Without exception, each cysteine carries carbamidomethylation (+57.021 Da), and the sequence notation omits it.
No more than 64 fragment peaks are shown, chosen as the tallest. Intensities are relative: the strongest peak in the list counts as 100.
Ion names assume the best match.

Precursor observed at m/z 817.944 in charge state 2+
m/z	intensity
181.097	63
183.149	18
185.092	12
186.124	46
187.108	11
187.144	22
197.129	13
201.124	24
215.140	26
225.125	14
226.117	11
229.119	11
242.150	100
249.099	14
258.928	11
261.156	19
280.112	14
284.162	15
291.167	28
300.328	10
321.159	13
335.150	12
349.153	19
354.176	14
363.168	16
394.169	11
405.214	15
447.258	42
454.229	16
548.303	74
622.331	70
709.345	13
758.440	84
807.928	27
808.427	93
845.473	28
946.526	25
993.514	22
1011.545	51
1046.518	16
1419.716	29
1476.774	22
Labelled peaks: 291.17 y3+, 447.26 y5+, 548.30 y6+, 758.44 y8+, 845.47 y9+, 946.53 y10+, 242.15 b2+, 405.21 b3+, 186.12 y2-H2O+, 187.11 y2-NH3+, 225.13 b2-NH3+, 349.15 int. YAN, 363.17 int. QYA
Ranking:
1. LQYANVTSPITGVSGK: very strong, 99%
Mods: none
Chemical formula: C72H119N19O24
Theoretical neutral mass: 1633.8675 Da
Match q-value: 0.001
Termini: one end was not made by the enzyme
Residues whose order the peaks leave open: L1-Q2, A4-V6, P9-I10, G12-V13, S14-K16

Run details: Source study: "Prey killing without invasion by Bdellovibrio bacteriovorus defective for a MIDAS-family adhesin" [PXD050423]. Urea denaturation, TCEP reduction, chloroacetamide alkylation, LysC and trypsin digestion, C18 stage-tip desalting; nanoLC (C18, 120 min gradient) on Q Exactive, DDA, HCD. Recorded for this sample: organism: Escherichia coli prey with Bdellovibrio bacteriovorus predator; strain: B. bacteriovorus HD100 Δbd0875 on E. coli S17-1; material: empty bdelloplasts enriched by Percoll gradient; genotype: predator deletion of bd0875 (MIDAS adhesin). For digestion, trypsin was used. Fragment spectra were generated by HCD and measured on Q Exactive.